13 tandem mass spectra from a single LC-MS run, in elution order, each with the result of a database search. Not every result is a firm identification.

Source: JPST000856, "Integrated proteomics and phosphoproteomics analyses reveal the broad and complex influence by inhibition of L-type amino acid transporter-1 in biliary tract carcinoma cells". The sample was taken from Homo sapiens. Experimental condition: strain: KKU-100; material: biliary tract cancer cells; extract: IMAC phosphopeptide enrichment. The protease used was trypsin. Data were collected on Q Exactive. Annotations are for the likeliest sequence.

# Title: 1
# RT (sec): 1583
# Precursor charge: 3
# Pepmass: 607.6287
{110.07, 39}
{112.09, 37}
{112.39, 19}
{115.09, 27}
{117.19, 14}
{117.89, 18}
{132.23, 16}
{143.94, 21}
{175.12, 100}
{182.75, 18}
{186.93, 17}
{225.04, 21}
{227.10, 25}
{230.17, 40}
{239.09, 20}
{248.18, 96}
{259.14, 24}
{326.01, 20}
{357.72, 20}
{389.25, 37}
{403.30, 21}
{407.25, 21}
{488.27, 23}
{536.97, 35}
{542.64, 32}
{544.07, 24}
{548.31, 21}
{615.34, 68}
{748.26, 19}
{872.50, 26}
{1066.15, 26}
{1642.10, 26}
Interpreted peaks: -
Candidates: no peptide assigned
Neutral mass: 1819.864 Da

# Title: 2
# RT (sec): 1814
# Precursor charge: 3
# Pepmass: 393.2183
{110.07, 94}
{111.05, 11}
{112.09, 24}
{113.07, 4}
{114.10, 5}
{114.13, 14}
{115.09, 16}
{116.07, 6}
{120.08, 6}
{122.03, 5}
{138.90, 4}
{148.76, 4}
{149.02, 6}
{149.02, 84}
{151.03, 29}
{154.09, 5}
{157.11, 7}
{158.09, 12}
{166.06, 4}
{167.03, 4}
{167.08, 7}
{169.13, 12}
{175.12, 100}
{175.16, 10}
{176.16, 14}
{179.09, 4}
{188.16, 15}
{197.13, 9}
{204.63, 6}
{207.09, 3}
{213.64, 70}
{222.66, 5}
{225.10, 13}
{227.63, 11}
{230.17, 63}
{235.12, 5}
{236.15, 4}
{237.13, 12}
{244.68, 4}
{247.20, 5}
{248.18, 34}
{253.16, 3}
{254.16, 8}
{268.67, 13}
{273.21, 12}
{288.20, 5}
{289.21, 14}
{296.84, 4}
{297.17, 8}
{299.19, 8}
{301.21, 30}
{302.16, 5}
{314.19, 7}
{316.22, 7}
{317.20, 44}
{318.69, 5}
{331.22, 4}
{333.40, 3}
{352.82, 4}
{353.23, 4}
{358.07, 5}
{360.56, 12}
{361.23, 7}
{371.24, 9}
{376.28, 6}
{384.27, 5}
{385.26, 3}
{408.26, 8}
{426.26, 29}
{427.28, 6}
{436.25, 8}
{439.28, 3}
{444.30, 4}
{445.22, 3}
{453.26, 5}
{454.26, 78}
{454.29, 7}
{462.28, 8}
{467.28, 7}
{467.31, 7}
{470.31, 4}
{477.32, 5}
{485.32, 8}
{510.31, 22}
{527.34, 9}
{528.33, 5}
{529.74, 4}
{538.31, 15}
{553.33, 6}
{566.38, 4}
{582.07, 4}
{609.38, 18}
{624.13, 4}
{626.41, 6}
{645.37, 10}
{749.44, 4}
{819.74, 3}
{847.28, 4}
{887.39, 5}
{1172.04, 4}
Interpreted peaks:
m/z 175.12: y1 +R
m/z 331.22: y2 +R
m/z 444.30: y3 +I
m/z 222.66: y3++
m/z 317.20: b1 +(+229.16)-S
m/z 454.26: b2 +H
m/z 227.63: b2++
m/z 553.33: b3 +V
m/z 157.11: y1-H2O
m/z 158.09: y1-NH3
m/z 314.19: y2-NH3
m/z 427.28: y3-NH3
m/z 527.34: y4-H3PO4
m/z 626.41: y5-H3PO4
m/z 436.25: b2-H2O
m/z 318.69: b4-H3PO4++
m/z 289.21: a1
m/z 426.26: a2
m/z 360.56: precursor-H3PO4+++
m/z 110.07: immonium H
m/z 112.09: immonium R-NH3
m/z 230.17: intact tag
Candidates:
  (+229.16)-SHVT(+79.97)IRR, medium
Neutral mass: 1176.633 Da

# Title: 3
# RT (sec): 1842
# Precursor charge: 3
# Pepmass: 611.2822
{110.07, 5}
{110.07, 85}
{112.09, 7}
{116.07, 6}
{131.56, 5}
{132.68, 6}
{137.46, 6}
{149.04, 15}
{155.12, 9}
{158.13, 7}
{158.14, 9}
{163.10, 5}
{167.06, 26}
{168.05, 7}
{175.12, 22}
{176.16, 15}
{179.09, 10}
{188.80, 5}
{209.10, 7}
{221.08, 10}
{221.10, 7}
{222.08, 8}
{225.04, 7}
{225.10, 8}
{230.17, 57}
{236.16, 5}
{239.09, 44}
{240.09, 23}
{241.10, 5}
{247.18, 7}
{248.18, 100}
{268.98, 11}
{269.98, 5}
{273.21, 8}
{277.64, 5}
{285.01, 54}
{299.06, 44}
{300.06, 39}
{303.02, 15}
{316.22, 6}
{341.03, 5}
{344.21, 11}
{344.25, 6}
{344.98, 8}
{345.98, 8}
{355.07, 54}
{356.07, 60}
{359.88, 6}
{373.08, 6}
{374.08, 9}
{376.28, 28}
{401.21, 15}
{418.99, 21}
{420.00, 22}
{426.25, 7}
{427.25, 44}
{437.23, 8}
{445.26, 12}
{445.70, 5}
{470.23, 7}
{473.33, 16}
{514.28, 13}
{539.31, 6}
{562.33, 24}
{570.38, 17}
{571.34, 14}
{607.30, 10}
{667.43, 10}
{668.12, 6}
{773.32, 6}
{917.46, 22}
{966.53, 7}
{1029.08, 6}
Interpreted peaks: -
Candidates: no reliable match
Neutral mass: 1830.825 Da

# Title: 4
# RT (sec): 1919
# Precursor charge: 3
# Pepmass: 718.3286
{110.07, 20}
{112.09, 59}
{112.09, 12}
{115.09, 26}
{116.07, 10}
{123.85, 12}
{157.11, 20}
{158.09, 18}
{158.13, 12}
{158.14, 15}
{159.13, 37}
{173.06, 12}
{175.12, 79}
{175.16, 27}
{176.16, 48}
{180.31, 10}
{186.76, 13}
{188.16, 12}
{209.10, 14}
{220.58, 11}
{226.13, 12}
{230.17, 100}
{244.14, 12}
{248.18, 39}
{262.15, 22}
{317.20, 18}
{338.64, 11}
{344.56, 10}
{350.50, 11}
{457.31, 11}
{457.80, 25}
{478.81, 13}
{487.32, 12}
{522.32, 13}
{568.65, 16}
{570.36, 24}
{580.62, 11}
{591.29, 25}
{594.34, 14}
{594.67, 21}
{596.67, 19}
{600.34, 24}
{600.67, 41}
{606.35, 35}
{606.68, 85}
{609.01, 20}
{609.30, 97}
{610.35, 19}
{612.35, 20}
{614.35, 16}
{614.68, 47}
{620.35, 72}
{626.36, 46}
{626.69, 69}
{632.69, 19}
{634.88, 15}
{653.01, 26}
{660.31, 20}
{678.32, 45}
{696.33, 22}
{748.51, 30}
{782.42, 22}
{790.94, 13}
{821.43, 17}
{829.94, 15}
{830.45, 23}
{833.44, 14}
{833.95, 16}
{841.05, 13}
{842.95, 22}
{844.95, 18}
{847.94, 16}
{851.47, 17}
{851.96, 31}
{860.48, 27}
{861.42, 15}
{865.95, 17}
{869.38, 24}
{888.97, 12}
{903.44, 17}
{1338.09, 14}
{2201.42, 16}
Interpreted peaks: -
Candidates: no peptide assigned
Neutral mass: 2151.964 Da

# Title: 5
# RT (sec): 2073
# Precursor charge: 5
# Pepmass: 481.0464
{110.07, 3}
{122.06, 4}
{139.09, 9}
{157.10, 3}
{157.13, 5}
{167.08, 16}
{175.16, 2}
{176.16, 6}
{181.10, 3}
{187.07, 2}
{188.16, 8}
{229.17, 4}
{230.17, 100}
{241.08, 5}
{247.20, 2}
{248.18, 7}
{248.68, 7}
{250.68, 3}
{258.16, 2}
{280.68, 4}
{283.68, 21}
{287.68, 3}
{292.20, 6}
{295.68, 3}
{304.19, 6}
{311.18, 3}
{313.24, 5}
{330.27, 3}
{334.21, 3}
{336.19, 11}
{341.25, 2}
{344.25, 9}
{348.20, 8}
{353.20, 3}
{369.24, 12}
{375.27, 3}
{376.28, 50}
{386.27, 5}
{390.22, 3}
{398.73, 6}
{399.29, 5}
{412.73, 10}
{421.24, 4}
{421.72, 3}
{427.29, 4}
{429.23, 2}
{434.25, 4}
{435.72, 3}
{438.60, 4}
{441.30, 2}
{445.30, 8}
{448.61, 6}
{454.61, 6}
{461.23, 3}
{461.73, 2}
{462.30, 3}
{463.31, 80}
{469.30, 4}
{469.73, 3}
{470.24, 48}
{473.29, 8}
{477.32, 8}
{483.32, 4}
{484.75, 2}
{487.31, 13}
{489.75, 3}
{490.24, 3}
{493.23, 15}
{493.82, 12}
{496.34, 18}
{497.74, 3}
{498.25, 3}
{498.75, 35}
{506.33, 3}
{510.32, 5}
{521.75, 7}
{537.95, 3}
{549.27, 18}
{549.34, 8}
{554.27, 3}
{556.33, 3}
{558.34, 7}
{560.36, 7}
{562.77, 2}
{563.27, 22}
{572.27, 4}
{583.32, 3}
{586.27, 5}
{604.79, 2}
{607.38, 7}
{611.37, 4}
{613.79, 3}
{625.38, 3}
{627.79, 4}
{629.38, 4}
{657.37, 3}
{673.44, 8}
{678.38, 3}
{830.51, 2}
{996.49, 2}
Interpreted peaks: -
Candidates: unknown
Neutral mass: 2400.196 Da

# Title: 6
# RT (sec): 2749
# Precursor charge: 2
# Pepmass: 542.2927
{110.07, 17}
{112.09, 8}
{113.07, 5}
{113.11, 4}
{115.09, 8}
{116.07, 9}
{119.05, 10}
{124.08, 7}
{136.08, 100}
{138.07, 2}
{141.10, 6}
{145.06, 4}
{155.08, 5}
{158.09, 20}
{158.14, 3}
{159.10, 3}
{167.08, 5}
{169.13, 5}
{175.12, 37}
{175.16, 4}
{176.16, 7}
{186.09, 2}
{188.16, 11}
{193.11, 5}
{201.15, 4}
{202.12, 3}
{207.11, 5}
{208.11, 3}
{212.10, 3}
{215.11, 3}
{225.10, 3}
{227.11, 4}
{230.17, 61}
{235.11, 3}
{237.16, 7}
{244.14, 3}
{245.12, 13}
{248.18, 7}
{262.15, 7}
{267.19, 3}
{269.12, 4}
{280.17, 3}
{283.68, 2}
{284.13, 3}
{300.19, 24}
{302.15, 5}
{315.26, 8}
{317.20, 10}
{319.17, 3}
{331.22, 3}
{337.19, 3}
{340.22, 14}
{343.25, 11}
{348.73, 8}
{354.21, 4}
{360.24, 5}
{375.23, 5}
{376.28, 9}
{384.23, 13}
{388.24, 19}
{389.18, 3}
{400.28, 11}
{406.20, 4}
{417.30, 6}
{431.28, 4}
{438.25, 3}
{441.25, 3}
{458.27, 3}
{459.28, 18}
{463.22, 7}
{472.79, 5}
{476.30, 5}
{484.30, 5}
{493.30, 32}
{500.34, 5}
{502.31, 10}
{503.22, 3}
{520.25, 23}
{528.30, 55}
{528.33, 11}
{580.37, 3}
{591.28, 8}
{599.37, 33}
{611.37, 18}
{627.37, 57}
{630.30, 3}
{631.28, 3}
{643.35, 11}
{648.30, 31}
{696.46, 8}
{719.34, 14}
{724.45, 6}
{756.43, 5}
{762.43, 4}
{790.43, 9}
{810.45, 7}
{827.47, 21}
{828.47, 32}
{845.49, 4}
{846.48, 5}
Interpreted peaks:
m/z 175.12: y1 +R
m/z 262.15: y2 +S
m/z 375.23: y3 +I
m/z 343.25: b1 +(+229.16)-L
m/z 400.28: b2 +G
m/z 528.33: b3 +Q
m/z 158.09: y1-NH3
m/z 244.14: y2-H2O
m/z 245.12: y2-NH3
m/z 458.27: y4-H3PO4
m/z 643.35: y6-H3PO4
m/z 611.37: b4-H3PO4
m/z 724.45: b5-H3PO4
m/z 315.26: a1
m/z 500.34: a3
m/z 493.30: precursor-H3PO4++
m/z 112.09: immonium R-NH3
m/z 230.17: intact tag
Candidates:
  (+229.16)-LGQT(+79.97)ISR, fairly high
Mods: a TMT 6/10/11-plex tag on the N-terminus and phosphorylation on T4
Precursor mass error: +1.9 ppm
Matched intensity: 25%
Neutral mass: 1082.571 Da

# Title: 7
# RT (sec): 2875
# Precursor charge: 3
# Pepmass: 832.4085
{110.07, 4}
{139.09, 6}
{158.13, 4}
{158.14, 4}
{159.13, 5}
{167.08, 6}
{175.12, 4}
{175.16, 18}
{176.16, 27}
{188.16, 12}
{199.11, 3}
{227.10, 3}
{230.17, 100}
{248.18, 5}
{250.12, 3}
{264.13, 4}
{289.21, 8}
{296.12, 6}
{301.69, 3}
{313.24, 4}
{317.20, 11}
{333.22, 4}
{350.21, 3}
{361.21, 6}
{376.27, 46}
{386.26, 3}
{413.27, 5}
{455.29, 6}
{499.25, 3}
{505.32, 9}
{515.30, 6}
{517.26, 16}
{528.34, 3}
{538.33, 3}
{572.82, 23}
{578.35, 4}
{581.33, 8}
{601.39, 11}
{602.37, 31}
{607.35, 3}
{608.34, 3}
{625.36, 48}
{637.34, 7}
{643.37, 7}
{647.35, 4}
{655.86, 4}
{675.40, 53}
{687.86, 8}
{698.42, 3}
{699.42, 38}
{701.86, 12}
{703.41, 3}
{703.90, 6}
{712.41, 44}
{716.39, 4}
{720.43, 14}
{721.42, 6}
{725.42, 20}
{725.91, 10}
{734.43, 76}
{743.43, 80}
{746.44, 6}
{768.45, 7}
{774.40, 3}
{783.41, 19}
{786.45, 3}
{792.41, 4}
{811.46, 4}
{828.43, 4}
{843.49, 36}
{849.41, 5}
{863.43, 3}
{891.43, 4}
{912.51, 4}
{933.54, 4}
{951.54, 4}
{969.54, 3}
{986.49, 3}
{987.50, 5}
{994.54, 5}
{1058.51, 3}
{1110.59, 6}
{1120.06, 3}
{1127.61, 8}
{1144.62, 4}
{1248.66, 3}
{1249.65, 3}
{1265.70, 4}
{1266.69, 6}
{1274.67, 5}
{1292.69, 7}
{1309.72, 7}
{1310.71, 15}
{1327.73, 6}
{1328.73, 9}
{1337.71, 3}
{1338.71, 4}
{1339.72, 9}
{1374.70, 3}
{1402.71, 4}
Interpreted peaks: -
Candidates: unassigned
Neutral mass: 2494.204 Da

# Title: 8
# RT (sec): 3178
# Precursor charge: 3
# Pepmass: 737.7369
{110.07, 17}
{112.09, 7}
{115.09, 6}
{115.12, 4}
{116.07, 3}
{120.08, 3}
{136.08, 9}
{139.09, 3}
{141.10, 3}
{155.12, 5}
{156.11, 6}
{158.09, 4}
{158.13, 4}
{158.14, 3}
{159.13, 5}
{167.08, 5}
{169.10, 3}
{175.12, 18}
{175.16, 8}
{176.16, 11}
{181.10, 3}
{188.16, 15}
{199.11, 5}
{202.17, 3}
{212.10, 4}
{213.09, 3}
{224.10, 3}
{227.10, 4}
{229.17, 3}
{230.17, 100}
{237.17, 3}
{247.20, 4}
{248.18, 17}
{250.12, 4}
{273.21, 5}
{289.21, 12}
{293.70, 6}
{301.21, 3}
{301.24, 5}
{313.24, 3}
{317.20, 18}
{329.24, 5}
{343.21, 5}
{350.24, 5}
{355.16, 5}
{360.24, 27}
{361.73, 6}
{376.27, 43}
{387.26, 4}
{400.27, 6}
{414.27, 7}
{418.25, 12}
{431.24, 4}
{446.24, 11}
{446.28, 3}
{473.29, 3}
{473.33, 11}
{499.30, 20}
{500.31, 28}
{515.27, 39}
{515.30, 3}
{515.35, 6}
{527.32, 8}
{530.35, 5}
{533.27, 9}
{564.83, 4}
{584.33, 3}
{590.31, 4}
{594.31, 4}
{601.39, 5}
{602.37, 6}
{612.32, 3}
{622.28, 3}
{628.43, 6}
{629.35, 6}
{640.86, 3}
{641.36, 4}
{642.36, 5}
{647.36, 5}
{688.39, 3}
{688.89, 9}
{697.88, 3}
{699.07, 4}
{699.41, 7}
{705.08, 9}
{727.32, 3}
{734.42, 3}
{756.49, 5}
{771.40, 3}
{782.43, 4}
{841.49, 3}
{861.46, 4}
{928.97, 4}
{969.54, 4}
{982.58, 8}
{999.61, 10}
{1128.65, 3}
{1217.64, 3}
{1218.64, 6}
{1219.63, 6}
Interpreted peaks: -
Candidates: no confident match
Neutral mass: 2210.189 Da

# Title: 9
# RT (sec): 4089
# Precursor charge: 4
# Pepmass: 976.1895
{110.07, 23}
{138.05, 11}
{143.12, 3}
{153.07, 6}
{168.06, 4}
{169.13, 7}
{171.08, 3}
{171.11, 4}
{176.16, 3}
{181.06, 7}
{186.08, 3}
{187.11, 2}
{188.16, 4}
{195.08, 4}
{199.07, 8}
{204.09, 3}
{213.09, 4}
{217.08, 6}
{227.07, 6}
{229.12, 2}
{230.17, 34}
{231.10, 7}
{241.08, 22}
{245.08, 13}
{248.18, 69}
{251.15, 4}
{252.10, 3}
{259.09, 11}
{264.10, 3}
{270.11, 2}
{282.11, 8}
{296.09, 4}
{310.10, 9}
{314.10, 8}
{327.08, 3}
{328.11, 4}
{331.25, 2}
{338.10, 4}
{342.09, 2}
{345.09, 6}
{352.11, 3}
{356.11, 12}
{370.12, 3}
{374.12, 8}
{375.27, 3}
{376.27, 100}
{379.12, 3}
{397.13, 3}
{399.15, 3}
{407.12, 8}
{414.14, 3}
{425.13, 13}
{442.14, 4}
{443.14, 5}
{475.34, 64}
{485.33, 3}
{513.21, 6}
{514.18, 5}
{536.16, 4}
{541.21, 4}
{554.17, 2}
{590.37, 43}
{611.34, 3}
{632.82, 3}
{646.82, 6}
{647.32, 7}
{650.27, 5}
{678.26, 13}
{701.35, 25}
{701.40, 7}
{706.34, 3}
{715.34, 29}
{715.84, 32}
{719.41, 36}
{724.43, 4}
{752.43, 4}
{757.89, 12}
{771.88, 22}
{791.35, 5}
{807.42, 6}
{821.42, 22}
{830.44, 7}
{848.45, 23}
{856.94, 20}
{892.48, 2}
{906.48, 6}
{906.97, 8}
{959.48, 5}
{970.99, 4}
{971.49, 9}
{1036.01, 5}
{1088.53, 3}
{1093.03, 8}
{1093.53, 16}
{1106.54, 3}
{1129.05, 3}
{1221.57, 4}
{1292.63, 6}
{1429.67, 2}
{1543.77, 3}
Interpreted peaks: -
Candidates: no peptide assigned
Neutral mass: 3900.729 Da

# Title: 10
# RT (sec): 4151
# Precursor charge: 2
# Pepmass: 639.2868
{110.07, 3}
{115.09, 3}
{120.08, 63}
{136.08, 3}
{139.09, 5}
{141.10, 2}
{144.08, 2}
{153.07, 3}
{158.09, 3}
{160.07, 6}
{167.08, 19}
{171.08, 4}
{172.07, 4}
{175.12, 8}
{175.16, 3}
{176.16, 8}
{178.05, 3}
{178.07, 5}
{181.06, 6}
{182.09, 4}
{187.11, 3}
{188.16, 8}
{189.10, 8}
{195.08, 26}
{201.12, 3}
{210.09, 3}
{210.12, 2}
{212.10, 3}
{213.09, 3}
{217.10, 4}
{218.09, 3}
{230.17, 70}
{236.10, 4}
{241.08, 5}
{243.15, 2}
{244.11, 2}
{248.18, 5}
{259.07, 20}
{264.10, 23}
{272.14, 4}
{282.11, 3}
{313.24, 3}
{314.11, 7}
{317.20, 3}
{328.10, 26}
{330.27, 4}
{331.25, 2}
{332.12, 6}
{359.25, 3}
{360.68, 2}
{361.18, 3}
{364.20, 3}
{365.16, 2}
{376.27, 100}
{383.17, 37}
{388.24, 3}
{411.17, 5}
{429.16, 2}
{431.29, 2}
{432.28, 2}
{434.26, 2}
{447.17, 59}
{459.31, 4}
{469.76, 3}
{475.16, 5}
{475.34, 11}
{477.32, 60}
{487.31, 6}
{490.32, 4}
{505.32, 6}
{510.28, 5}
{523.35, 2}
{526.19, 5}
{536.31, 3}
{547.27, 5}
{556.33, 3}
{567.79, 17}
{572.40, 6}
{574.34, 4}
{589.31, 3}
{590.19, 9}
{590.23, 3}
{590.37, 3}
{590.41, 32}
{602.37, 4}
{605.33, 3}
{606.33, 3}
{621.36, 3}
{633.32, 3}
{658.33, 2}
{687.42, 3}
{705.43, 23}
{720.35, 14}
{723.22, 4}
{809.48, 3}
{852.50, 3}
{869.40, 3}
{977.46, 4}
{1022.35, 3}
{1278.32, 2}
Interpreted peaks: -
Candidates: no peptide assigned
Neutral mass: 1276.559 Da

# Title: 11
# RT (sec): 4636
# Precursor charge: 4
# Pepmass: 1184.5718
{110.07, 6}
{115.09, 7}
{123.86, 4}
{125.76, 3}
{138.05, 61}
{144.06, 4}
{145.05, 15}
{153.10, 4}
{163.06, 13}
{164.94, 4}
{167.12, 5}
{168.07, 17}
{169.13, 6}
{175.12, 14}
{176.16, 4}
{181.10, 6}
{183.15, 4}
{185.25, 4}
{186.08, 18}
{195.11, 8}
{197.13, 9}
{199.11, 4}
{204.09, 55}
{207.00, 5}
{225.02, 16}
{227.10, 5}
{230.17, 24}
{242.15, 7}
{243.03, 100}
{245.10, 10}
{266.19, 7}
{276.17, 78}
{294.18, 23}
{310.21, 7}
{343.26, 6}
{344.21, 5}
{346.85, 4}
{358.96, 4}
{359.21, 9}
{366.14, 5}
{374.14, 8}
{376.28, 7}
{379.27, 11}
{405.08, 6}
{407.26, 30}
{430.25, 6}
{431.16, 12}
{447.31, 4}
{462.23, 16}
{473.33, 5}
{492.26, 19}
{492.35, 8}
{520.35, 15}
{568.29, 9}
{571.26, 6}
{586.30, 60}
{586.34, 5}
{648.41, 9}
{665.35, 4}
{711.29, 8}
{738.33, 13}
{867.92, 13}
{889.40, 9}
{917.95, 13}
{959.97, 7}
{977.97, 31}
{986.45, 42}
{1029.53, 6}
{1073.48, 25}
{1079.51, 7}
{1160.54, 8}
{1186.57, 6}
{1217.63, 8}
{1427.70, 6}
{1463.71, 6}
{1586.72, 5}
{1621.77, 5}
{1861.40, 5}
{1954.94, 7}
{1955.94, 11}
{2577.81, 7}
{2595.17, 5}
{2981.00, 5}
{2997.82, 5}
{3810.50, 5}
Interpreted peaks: -
Candidates: unassigned
Neutral mass: 4734.258 Da

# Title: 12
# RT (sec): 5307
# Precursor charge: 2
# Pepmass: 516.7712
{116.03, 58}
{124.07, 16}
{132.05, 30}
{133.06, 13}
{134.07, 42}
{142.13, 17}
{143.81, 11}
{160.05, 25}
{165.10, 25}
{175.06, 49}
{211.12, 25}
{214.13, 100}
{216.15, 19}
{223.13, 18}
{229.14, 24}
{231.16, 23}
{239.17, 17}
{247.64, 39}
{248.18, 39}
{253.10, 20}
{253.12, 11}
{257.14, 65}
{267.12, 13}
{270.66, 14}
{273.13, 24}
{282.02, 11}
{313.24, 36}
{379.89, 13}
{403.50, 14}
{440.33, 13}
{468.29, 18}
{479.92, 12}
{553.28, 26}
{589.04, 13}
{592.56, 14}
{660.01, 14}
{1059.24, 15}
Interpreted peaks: -
Candidates: unknown
Neutral mass: 1031.528 Da

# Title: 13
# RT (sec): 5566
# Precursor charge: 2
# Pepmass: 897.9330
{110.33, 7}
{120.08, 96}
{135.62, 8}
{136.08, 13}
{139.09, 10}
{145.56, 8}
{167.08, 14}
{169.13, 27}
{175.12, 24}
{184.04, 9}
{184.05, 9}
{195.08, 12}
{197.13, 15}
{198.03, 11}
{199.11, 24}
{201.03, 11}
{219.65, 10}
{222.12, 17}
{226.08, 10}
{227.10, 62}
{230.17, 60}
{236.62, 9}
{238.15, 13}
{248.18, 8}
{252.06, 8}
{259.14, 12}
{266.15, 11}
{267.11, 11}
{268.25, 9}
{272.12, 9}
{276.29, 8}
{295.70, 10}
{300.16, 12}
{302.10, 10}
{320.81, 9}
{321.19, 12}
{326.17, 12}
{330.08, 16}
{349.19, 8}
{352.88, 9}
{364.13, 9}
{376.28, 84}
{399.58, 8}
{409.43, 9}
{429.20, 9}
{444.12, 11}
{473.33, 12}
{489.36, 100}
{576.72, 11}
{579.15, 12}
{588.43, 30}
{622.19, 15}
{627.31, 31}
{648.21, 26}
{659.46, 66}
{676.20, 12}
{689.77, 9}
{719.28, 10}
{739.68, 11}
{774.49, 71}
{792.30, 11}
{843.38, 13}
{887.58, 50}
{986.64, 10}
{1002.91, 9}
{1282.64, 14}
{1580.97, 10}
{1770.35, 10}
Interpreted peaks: -
Candidates: no peptide assigned
Neutral mass: 1793.851 Da